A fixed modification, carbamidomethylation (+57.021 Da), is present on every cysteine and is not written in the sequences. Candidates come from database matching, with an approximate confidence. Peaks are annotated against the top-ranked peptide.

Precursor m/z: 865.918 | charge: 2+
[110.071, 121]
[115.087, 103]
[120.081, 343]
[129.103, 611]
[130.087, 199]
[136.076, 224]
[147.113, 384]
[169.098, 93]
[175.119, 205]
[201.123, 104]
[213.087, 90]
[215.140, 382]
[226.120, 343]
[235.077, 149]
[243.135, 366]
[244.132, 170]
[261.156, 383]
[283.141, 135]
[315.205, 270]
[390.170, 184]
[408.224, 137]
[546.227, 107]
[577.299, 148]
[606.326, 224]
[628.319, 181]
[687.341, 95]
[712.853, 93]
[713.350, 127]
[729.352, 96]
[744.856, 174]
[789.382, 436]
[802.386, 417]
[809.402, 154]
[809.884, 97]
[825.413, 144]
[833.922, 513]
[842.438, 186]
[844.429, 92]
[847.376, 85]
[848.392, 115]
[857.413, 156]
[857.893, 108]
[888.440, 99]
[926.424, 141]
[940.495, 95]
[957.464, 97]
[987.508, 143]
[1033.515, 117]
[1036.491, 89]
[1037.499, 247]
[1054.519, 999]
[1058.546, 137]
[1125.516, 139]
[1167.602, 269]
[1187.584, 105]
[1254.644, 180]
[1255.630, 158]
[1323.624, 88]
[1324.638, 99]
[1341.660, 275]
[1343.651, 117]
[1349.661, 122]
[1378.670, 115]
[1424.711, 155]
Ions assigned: nothing assigned
Assignment: unknown
Observed mass: 1729.821 Da

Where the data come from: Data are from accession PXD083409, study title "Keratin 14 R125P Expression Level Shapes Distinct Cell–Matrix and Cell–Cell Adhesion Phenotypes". Species of origin: Homo sapiens. Conditions of this sample: material: integrin adhesion complexes from keratinocytes; time: 72 h culture; extract: DTBP-crosslinked integrin adhesion complex isolation, in-gel trypsin digestion. The digesting enzyme was trypsin. The instrument in this experiment was Q Exactive HF.